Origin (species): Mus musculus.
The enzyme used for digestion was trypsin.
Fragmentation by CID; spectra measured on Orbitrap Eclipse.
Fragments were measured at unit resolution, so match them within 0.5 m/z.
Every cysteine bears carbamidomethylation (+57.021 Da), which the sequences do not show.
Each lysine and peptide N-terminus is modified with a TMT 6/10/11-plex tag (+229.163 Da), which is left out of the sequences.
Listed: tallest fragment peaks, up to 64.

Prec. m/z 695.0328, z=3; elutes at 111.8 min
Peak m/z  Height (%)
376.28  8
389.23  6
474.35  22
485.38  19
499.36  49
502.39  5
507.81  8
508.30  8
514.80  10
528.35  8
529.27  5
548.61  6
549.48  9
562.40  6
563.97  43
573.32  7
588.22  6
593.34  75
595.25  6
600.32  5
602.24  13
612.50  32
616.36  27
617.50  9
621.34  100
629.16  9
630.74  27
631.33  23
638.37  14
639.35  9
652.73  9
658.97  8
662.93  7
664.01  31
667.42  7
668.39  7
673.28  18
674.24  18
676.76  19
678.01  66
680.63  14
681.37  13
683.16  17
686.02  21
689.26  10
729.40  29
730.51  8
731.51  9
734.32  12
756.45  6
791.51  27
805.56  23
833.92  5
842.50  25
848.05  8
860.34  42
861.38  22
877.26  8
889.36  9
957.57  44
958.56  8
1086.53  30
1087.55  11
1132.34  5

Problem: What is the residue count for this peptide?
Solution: The peptide is 15 residues long.

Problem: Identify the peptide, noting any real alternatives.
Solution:
1. MIPCEHEDLLNITLR - 99%

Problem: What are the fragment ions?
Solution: y3 at 389.23; b2 at 474.35; b6(2+) at 499.36; y4 at 502.39; b7(2+) at 563.97; y10(2+) at 612.50; y5 at 616.36; y5+i at 617.50; b8(2+) at 621.34; y11(2+) at 676.76; b9(2+) at 678.01; prec-18(3+) at 689.26; y6 at 729.40; y6+i at 730.51; b10(2+) at 734.32; b11(2+) at 791.51; y13(2+) at 805.56; y7 at 842.50; b12(2+) at 848.05; b5 at 860.34; b5+i at 861.38; b13-18(2+) at 889.36; y8 at 957.57; y8+i at 958.56; y9 at 1086.53; y9+i at 1087.55

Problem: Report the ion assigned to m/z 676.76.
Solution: That peak, m/z 676.76, is y11(2+): the last 11 residues (EHEDLLNITLR), charge 2+.

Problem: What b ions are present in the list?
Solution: b2, b5, b6, b7, b8, b9, b10, b11 and b12.

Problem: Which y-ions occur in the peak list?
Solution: y3, y4, y5, y6, y7, y8, y9, y10, y11 and y13.

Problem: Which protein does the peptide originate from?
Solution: Kinesin-associated protein 3 (Kifap3, P70188), residues 352 to 366.